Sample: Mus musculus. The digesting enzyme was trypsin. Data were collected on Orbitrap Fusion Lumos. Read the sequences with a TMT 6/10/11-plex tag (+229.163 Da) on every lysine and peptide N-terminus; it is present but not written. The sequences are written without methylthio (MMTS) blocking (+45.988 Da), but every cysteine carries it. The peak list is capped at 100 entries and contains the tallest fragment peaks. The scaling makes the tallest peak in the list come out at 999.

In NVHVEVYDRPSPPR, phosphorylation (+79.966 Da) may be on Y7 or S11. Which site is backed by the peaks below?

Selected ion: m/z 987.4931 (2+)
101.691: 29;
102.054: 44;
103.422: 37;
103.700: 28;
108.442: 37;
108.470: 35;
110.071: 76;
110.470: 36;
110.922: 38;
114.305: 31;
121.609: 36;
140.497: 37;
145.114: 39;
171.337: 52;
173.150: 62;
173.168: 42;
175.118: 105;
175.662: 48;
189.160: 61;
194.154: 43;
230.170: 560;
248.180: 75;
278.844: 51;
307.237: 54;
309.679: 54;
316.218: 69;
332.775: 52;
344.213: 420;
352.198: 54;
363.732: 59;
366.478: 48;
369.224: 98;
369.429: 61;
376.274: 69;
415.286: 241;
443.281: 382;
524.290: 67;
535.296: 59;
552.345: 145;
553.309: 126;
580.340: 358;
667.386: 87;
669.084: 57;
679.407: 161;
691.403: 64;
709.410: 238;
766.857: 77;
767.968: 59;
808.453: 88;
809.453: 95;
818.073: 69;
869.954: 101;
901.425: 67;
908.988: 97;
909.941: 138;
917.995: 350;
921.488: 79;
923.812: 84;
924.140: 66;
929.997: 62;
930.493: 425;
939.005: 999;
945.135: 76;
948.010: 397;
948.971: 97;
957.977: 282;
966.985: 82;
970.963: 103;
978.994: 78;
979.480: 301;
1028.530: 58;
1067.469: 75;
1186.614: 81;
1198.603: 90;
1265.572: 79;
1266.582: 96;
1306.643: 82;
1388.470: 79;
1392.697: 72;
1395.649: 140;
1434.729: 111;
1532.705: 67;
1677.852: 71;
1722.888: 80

With the modification at Y7, the peptide reads NVHVEVY[+79.9663]DRPSPPR. Looking at y5 at 553.309, y6 at 709.410 and b8 at 1265.572, the match is with Y7, not with S11.

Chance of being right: 99%
Assignments:
ion	m/z
y1	175.12
y3	369.22
y5	553.31
y6	709.41
y8	1067.47
b1	344.21
b2	443.28
b3	580.34
b4	679.41
b5	808.45
b8	1265.57
y3-17	352.20
y5-18	535.30
y6-18	691.40
a1	316.22
a2	415.29
a3	552.35
imm. E	102.05
imm. H	110.07
intact tag	230.17
b8 iso1	1266.58